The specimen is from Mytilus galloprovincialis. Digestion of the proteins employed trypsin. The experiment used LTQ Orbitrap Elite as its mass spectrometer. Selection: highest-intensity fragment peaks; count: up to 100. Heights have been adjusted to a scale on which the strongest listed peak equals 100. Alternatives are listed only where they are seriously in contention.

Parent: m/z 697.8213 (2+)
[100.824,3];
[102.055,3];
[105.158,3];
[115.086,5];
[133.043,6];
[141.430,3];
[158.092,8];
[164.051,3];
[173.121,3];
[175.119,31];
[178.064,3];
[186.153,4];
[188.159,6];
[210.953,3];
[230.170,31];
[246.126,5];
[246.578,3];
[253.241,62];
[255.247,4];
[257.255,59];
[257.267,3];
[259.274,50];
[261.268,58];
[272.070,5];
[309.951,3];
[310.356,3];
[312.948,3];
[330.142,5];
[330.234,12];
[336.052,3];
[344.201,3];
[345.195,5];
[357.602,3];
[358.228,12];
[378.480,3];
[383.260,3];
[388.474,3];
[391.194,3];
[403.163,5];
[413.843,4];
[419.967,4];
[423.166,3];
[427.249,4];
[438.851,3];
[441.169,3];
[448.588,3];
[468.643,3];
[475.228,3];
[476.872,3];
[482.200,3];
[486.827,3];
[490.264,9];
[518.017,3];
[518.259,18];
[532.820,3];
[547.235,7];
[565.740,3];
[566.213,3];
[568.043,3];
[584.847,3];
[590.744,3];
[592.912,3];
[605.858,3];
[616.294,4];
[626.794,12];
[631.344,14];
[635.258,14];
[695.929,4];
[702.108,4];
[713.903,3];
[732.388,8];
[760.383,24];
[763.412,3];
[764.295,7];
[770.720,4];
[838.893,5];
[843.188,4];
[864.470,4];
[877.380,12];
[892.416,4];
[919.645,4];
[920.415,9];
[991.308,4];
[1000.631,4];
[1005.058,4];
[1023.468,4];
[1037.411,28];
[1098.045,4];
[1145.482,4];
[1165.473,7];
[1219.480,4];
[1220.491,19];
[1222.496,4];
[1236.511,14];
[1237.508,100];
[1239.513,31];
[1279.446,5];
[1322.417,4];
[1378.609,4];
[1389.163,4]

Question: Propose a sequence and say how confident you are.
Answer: [TMT6plex]-QC[Carbamidomethyl]LEC[Carbamidomethyl]QGDR - high

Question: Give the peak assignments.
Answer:
175.119: y1 +R
475.228: y4 +QGD
635.258: y5 +C[Carbamidomethyl]
764.295: y6 +E
877.380: y7 +L
1037.411: y8 +C[Carbamidomethyl]
358.228: b1 +[TMT6plex]-Q
518.259: b2 +C[Carbamidomethyl]
631.344: b3 +L
760.383: b4 +E
920.415: b5 +C[Carbamidomethyl]
158.092: y1-17
330.142: y3-17
330.234: a1
490.264: a2
732.388: a4
892.416: a5
403.163: internal C[Carbamidomethyl]LE
102.055: imm E
133.043: imm C(cam)
230.170: intact tag

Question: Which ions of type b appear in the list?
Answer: b1, b2, b3, b4 and b5.

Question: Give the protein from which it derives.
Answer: Fibropellin-1 (MGAL_10B054066, A0A8B6ETV1), residues 1773 to 1781.

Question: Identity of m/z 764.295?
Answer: m/z 764.295 = y6; the last 6 residues (ECQGDR), charge 1+.

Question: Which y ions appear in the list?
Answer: y1, y4, y5, y6, y7 and y8.